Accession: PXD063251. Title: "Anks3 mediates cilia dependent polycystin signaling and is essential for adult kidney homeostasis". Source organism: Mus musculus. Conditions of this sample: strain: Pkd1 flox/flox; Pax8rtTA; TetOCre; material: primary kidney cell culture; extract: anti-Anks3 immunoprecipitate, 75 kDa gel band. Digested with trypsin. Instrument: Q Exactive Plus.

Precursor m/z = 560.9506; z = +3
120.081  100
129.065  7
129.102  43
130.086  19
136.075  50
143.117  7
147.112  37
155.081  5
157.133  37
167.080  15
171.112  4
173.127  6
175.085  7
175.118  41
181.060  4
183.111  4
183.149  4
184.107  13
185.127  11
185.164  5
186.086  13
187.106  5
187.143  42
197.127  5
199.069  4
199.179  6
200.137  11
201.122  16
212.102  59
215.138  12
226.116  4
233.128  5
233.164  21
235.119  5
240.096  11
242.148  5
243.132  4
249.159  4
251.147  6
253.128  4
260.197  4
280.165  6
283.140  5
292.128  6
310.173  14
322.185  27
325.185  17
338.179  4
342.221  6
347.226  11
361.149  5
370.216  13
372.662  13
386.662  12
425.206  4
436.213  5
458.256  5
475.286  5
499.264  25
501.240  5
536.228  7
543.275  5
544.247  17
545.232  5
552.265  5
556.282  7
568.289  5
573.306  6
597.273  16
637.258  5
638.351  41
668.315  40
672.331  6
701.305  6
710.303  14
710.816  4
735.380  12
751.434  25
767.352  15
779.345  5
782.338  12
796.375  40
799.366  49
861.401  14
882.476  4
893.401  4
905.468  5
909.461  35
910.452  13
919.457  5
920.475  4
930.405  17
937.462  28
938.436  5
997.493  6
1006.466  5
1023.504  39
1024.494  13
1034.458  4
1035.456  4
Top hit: RNVEGQDMLYQSLK
Estimated probability: 99%
PTMs: none
Mass error: -0.1 ppm
Neutral mass: 1679.830 Da
Order taken from the database: R1-V3
Fragment annotation:
Y immonium 136.075
b7 799.366
y1-H2O 129.102
y5 638.351
y1 147.112
y6 751.434
b4 499.264
y1-NH3 130.086
b8 930.405
b3 370.216
b7-NH3 782.338
y3 347.226
b5 556.282
a3 342.221
y8 997.493
y4-NH3 458.256
y4 475.286
y2 260.197
y7 882.476